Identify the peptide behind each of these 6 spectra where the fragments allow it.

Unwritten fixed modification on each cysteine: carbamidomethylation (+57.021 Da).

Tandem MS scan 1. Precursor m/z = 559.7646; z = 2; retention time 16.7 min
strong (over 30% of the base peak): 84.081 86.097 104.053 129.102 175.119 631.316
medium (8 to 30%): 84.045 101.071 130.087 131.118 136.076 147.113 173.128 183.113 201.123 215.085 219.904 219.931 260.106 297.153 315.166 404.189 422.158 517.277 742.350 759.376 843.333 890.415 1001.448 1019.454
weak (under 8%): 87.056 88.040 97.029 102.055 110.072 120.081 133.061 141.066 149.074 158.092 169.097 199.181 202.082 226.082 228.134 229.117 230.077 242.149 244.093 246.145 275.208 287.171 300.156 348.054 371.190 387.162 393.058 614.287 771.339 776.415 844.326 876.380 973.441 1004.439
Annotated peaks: nothing assigned
Peptide: no reliable match

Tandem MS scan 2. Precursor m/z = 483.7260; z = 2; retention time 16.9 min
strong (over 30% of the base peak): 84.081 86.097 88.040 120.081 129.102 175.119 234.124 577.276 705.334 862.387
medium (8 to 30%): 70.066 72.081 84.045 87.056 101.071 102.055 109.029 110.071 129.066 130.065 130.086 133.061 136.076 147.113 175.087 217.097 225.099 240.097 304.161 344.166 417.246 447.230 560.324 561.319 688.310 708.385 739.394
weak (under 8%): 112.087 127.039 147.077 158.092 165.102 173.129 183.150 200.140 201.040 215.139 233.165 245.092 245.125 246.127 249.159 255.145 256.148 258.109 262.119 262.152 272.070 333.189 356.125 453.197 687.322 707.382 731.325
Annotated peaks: y1 +R = 175.119, y2 +E = 304.161, y3 +I = 417.246, y4 +C = 577.276, y5 +Q = 705.334, b2 +NF = 262.119, y1-17 = 158.092, y5-18 = 687.322, y5-17 = 688.310, y5-18^2 = 344.166, b2-17 = 245.092, a1 = 87.056, a2 = 234.124, imm E-18 = 84.045, imm L/I = 86.097, imm Q = 101.071, imm E = 102.055, imm R-17 = 112.087, imm F = 120.081
Peptide: NFQCIER (confidence 90%)

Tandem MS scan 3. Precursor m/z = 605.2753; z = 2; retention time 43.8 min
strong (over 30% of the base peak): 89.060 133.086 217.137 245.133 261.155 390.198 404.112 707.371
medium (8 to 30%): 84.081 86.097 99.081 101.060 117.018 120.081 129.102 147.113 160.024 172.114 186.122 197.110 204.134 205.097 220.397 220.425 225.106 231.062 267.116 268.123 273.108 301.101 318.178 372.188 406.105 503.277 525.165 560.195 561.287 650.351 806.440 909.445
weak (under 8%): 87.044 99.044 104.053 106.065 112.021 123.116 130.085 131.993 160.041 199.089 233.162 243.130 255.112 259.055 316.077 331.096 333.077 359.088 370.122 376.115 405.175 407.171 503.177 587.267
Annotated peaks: nothing assigned
Peptide: none found

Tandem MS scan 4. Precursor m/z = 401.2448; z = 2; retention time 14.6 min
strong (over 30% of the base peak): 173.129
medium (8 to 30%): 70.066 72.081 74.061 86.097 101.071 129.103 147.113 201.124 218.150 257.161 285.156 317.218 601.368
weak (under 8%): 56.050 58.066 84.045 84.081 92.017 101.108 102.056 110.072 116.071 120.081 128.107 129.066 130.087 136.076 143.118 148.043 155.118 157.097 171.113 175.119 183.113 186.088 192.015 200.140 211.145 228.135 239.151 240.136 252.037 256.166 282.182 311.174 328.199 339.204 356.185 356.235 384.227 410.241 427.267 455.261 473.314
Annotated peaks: nothing assigned
Peptide: not identified

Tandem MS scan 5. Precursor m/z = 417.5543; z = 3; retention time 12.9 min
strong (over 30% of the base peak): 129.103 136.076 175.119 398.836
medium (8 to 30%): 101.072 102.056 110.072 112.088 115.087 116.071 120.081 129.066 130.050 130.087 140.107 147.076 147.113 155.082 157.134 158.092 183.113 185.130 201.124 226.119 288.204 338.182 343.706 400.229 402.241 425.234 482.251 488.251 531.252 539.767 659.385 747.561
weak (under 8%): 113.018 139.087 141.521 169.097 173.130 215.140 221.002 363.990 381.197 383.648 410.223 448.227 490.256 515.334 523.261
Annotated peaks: nothing assigned
Peptide: no reliable match

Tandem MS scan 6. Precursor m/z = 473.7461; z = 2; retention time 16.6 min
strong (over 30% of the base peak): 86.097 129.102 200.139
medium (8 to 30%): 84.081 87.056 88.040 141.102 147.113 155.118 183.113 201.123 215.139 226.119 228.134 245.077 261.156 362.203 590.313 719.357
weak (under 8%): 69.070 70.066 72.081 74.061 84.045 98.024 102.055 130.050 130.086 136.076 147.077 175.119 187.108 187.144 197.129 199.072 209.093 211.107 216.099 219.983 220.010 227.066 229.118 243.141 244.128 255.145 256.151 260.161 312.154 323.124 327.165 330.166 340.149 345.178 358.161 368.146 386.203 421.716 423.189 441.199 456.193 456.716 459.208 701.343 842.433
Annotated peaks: y1 +K = 147.113, y2 +N = 261.156, y3 +T = 362.203, y5 +DI = 590.313, y6 +E = 719.357, b2 +NI = 228.134, y1-18 = 129.102, y1-17 = 130.086, y2-17 = 244.128, y3-17 = 345.178, y6-18 = 701.343, b2-17 = 211.107, b3-17 = 340.149, a1 = 87.056, a2 = 200.139, internal IT-28 = 187.144, internal IT-18 = 197.129, internal DI-28 = 201.123, internal IT = 215.139, internal TN = 216.099, internal ED-18 = 227.066, internal DI = 229.118, internal ED = 245.077, internal DIT-18 = 312.154, internal DIT = 330.166, internal IED = 358.161, internal EDIT = 459.208, imm T = 74.061, imm E-18 = 84.045, imm K-17 = 84.081, imm L/I = 86.097, imm D = 88.040, imm E = 102.055
Peptide: NIEDITNK (confidence 85%)

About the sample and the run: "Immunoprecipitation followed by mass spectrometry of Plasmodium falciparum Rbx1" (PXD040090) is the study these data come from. Biological source: Plasmodium falciparum 3D7. Parasite lysates (NP-40) immunoprecipitated with Myc-Trap beads; eluates stacked on SDS-PAGE, in-gel trypsin digestion; LC-MS/MS on Q Exactive HF with HCD fragmentation. Recorded for this sample: treatment: Myc-Trap immunoprecipitation; extract: anti-Myc immunoprecipitate eluate. Proteins were subjected to digestion with trypsin. Spectra were recorded on Q Exactive HF using HCD fragmentation.